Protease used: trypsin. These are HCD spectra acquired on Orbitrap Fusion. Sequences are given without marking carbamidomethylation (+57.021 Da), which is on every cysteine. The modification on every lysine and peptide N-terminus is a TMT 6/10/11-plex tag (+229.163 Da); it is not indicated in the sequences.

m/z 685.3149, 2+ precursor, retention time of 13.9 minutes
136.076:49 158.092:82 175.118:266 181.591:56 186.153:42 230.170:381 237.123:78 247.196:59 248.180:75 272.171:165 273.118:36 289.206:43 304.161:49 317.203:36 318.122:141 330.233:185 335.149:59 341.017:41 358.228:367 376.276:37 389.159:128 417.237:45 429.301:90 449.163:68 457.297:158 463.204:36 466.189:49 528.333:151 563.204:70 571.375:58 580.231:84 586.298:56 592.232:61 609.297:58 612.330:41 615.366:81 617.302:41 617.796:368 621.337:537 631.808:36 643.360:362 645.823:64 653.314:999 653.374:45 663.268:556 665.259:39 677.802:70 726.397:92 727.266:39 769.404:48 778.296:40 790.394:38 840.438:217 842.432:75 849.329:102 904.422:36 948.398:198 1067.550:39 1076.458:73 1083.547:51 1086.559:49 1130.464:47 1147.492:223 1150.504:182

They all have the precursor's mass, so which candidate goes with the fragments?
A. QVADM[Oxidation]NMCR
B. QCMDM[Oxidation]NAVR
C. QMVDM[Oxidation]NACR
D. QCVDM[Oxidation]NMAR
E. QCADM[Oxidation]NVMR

A, sequence QVADM[Oxidation]NMCR. The counts of b and y ions that match are 10 for A, 2 for B, 3 for C, 2 for D and 2 for E.

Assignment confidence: almost certain
Peaks accounted for:
ion	m/z
y1-NH3	158.092
y1	175.118
intact tag	230.170
y2-NH3	318.122
a1	330.233
y2	335.149
b1	358.228
a2	429.301
y3-NH3	449.163
b2	457.297
y3	466.189
b3	528.333
y4-NH3	563.204
y4	580.231
a4	615.366
b4	643.360
prec-CH4SO²⁺	653.314
y5-CH4SO	663.268
b5-CH4SO	726.397
y5	727.266
y6-CH4SO	778.296
b5	790.394
b6-CH4SO	840.438
y7-CH4SO	849.329
y8-CH4SO	948.398